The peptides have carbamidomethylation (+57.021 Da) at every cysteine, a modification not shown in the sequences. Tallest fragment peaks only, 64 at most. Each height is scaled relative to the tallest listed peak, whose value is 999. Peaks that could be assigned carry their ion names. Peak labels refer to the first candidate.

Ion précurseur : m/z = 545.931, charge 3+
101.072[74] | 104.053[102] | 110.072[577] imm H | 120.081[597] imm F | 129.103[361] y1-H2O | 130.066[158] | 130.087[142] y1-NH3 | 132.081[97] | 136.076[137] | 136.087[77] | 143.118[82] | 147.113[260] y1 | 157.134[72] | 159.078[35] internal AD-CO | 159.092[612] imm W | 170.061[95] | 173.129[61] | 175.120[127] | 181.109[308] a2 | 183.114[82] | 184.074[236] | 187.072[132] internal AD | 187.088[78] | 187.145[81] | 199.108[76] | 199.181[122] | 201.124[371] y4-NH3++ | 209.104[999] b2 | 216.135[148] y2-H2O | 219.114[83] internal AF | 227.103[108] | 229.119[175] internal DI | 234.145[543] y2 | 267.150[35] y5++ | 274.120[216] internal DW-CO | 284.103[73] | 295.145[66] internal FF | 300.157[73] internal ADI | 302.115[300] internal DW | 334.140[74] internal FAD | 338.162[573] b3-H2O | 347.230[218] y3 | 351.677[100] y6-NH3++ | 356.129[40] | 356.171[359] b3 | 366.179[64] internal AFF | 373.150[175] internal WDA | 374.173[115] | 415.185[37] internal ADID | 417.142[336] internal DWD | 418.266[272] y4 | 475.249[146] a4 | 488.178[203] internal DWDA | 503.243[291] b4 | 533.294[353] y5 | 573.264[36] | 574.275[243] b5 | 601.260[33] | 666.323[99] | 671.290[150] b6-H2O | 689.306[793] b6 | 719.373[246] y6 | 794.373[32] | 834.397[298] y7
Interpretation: HAFFADIDWDALSK (firm)
Elemental formula: C77H106N18O22
Calculated mass: 1634.7729 Da
Share of listed intensity explained: 83%
Bonds covered: 12 of 13
Species: Neurospora crassa
Order not shown by the fragments: H1-A2

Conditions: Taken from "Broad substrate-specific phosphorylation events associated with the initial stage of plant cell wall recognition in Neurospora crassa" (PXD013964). Biological source: Neurospora crassa. Sample conditions: strain: FGSC 2489; genotype: wild type; medium: Vogel's salts, pre-grown on 2% sucrose; treatment: D-xylose; dose: 2 mM; time: 2 minute. The enzyme used for digestion was trypsin. Tandem mass spectra were obtained on Q Exactive.